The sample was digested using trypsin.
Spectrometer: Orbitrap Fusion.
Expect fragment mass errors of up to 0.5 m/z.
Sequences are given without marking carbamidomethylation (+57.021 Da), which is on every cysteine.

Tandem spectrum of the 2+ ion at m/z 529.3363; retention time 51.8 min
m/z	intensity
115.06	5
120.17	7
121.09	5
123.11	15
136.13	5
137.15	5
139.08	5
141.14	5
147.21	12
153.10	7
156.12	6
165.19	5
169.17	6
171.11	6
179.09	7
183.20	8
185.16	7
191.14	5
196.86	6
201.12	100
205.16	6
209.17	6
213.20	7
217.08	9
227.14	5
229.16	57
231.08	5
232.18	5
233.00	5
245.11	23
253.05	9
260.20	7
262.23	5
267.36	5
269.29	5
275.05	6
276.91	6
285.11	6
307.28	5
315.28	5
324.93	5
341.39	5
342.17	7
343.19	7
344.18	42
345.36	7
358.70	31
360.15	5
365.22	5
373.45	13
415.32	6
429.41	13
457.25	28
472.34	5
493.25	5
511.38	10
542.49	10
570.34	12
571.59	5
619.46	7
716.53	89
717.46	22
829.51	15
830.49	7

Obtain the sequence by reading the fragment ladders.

The precursor ion at m/z 529.3363 carries charge 2+, so its neutral mass is 1056.658 Da.

y ladder from the C-terminus, baseline water + proton = 19.018:
y1 147.21: +128.19 = K/Q
y2 260.20: +112.99 = L/I
y3 373.45: +113.25 = L/I
y4 472.34: +98.89 = V
y5 619.46: +147.12 = F
y6 716.53: +97.07 = P
y7 829.51: +112.98 = L/I
Interval from the last y ion to the full peptide (MH+): 228.16 = a gap (could be D + L/I, or E + V, or M + P, or N + N, in either order)

b ladder, starting at 1.007 for a proton, read from the N-terminus:
b2 229.16: +228.15 = a gap (could be D + L/I, or E + V, or M + P, or N + N, in either order)
b3 342.17: +113.01 = L/I

Reading, N- to C-terminus: (228.15 Da)LPFVLL(K/Q) (unresolved stretches are given as masses). Leu and Ile weigh the same, so both are written L.

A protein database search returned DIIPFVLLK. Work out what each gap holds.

228.15 Da is DI, whose residues add up to 228.111.
Total: 1056.658 Da calculated, 1056.658 Da from the precursor.

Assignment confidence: 99%
What each peak is: 147.21 -> y1; 260.20 -> y2; 373.45 -> y3; 472.34 -> y4; 619.46 -> y5; 716.53 -> y6; 358.70 -> y6^2; 829.51 -> y7; 415.32 -> y7^2; 229.16 -> b2; 342.17 -> b3; 201.12 -> a2; 120.17 -> immonium F; 717.46 -> y6 iso1; 830.49 -> y7 iso1